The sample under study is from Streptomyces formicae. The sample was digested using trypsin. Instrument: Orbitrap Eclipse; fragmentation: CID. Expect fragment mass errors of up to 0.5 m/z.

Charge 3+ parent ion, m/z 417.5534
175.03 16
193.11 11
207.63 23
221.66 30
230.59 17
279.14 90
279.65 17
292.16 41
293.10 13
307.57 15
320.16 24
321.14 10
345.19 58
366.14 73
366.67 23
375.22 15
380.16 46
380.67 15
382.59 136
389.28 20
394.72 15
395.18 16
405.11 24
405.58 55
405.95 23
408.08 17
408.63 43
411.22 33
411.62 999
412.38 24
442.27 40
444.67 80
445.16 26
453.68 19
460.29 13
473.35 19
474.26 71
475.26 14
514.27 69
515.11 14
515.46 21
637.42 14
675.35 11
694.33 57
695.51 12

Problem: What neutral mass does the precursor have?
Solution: A neutral mass of 1249.638 Da follows from (m/z − 1.00728) × 3.

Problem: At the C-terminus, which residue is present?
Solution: Arginine, symbol R.

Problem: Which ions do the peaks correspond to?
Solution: {"411.62": "precursor-H2O+++", "279.14": "b2++", "444.67": "b5-H2O++", "474.26": "y4+", "345.19": "y3+", "694.33": "y6+", "442.27": "b1+", "221.66": "b1++", "405.11": "y7++", "389.28": "b4++", "475.26": "y4+ 13C", "695.51": "y6+ 13C"}

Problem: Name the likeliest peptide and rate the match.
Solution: (+304.21)-HDGYEGLR
Confidence: firm